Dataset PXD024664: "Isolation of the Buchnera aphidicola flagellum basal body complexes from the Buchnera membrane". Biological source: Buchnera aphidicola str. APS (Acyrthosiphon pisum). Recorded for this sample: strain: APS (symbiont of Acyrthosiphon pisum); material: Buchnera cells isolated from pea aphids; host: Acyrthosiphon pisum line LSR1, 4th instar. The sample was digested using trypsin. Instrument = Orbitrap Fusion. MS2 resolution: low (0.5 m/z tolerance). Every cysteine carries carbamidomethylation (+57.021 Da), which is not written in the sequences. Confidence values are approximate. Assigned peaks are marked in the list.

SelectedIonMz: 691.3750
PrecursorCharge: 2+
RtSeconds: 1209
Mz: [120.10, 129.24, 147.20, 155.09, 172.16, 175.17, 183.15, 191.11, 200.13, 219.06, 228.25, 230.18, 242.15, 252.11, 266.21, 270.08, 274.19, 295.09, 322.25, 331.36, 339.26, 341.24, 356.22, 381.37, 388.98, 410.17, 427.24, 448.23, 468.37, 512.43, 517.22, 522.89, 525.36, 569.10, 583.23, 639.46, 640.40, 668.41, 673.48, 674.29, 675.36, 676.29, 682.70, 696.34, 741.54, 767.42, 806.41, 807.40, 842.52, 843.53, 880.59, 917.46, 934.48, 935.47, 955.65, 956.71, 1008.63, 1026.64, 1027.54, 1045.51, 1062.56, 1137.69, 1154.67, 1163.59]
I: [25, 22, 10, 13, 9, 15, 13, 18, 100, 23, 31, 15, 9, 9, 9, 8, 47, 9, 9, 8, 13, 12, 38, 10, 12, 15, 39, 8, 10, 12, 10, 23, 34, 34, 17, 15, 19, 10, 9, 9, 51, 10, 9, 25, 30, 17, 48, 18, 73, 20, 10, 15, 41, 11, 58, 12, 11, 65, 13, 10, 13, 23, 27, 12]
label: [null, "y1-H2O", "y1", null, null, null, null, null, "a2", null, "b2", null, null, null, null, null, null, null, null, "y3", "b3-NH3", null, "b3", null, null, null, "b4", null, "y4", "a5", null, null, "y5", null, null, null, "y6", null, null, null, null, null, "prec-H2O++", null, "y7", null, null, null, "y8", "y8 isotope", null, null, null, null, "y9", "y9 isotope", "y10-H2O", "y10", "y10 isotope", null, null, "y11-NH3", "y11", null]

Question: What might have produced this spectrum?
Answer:
* NLQAITTDGHAIK [almost certain]